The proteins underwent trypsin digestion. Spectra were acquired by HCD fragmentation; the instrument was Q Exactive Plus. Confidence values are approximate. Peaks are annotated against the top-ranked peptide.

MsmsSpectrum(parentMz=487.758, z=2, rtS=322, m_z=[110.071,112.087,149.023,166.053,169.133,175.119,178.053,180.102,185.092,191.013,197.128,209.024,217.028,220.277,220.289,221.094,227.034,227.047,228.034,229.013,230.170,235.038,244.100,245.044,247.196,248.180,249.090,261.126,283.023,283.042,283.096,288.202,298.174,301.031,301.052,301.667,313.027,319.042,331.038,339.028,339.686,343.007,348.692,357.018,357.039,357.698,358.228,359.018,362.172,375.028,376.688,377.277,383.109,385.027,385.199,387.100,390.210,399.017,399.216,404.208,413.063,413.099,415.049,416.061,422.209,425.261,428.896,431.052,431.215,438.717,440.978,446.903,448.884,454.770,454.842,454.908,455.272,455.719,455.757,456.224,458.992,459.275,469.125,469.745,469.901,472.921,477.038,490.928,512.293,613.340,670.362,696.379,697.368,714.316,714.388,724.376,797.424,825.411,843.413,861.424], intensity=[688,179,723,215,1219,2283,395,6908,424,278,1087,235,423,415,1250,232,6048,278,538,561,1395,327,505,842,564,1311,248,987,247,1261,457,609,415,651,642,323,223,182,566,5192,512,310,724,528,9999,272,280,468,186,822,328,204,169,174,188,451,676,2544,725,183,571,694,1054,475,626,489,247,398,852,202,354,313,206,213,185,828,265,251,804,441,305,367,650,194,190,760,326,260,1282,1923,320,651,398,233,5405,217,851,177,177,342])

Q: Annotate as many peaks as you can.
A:
175.12  y1
288.20  y2
425.26  y3
512.29  y4
613.34  y5
714.39  y6
357.70  y6^2
861.42  y7
431.22  y7^2
261.13  b2
362.17  b3
696.38  y6-H2O
697.37  y6-NH3
348.69  y6-H2O^2
797.42  y7-CH4SO
843.41  y7-H2O
399.22  y7-CH4SO^2
422.21  y7-H2O^2
197.13  b2-CH4SO
298.17  b3-CH4SO
455.76  parent-CH4SO^2
110.07  H immonium
112.09  R-NH3 immonium

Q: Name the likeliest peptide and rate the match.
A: LM[Oxidation]TTSHIR, very strong